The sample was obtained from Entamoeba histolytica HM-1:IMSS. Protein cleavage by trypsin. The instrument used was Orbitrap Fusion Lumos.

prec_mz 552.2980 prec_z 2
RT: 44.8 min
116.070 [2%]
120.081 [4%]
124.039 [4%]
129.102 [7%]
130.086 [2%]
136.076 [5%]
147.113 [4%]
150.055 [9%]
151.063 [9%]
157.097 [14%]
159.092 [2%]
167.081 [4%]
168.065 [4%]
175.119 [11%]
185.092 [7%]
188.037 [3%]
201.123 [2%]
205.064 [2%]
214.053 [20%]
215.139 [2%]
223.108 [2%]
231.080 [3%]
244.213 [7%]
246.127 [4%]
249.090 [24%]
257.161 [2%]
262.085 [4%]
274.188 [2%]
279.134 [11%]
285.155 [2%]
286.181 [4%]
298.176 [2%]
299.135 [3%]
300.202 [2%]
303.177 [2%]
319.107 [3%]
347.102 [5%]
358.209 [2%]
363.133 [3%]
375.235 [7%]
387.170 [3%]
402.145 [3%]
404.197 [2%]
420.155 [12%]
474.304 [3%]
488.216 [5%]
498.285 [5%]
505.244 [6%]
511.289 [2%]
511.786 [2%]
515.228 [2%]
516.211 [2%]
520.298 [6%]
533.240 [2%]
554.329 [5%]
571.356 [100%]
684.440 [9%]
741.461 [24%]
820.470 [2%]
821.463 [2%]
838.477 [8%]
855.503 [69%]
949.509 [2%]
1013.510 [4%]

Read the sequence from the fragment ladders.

Neutral precursor mass: 1102.581 Da, from m/z 552.2980 at charge 2+.

The y-ion series, read from the C-terminus, with a start of 19.018 (water plus a proton):
y1 175.119: +156.101 = R
y2 274.188: +99.069 = V
y3 375.235: +101.047 = T
y4 474.304: +99.069 = V
y5 571.356: +97.052 = P
y6 684.440: +113.084 = L/I
y7 741.461: +57.021 = G
y8 855.503: +114.042 = N
Between the last y ion and the whole peptide (MH+): 248.09 = a gap that may be M(+15.99) + T (this step gives no order)

b ions read from the N-terminal end; the starting point is a proton (1.007):
b2 249.090: +248.083 = a gap that may be M(+15.99) + T (this step gives no order)
b3 363.133: +114.043 = N
b4 420.155: +57.022 = G
b5 533.240: +113.085 = L/I

These singly charged ions give only part of the sequence: [gap 248.083]NGLPVTVR. Each L may be isoleucine.

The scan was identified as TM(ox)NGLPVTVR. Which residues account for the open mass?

TM(ox) accounts for the 248.083 gap (calc. 248.083).
Total: 1102.580 Da calculated, 1102.581 Da from the precursor.

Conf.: very high, 99%
Peak labels: 175.12 -> y1, 274.19 -> y2, 375.24 -> y3, 474.30 -> y4, 571.36 -> y5, 286.18 -> y5(2+), 684.44 -> y6, 741.46 -> y7, 855.50 -> y8, 249.09 -> b2, 363.13 -> b3, 420.16 -> b4, 533.24 -> b5, 257.16 -> y2-NH3, 358.21 -> y3-NH3, 554.33 -> y5-NH3, 838.48 -> y8-NH3, 185.09 -> b2-CH4SO, 231.08 -> b2-H2O, 299.14 -> b3-CH4SO, 402.15 -> b4-H2O, 515.23 -> b5-H2O, 516.21 -> b5-NH3, 505.24 -> a5, 520.30 -> precursor-CH4SO(2+), 201.12 -> internal VT, 262.09 -> internal M(ox)N, 285.16 -> internal NGL, 298.18 -> internal PVT, 319.11 -> internal M(ox)NG